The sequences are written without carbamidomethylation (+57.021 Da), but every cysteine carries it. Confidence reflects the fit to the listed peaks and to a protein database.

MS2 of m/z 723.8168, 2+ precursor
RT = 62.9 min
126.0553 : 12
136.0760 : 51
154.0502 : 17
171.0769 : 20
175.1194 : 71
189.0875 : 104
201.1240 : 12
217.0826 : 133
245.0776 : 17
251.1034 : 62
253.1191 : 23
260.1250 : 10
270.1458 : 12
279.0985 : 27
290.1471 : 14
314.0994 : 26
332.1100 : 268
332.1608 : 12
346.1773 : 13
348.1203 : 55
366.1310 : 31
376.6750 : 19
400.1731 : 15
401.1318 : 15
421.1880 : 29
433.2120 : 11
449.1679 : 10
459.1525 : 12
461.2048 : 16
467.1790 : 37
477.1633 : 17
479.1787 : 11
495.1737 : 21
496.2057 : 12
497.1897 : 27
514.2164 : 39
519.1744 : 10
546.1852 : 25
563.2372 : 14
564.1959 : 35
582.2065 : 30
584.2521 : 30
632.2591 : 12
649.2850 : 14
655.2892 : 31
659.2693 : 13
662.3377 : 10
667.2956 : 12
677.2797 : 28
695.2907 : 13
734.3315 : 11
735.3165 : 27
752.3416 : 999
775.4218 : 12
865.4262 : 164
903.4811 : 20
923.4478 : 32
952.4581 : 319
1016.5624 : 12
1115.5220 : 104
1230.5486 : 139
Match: SEDYSLPAYMDR (prob. 0.99)
Modified residues: none
Formula: C62H91N15O23S
Calculated mass: 1445.6133 Da
Mass error: +4.0 ppm
Explained intensity: 87%
Backbone bonds with an ion: 10 of 11
Taxon: Cricetulus griseus
Order taken from the database: S1-E2
Identified fragments: y1 175.1194, y2 290.1471, y3 421.1880, y4 584.2521, y5 655.2892, y6 752.3416, y6²⁺ 376.6750, y7 865.4262, y7²⁺ 433.2120, y8 952.4581, y9 1115.5220, y10 1230.5486, b2 217.0826, b3 332.1100, b4 495.1737, b5 582.2065, b6 695.2907, y6-H2O 734.3315, y6-NH3 735.3165, b3-H2O 314.0994, b4-H2O 477.1633, b5-H2O 564.1959, b6-H2O 677.2797, a2 189.0875, a4 467.1790, a6 667.2956, internal-SL 201.1240, internal-ED 245.0776, internal-YS 251.1034, internal-DY 279.0985, internal-PAY 332.1608, internal-DYS-H2O 348.1203, internal-DYS 366.1310, immonium Y 136.0760

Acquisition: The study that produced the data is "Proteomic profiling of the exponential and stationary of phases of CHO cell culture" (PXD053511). The biological source of the sample is Cricetulus griseus. A non-antibody-producing CHO-K1GS cell line was grown in shake flasks to compare the proteome of exponential and stationary growth phases. Cells were harvested at 96 h (exponential, n = 4 flasks) and at 168 h (stationary, n = 4 flasks) after seeding. Experimental condition: strain: CHO-K1GS (non-antibody producing); material: cell pellet; medium: CD FortiCHO with 4 mM L-glutamine; treatment: cycloheximide before harvest; dose: 100 µg/ml for 5 min; time: 96 h (exponential phase). Cleaved with trypsin. Data were collected with HCD fragmentation on Orbitrap Eclipse.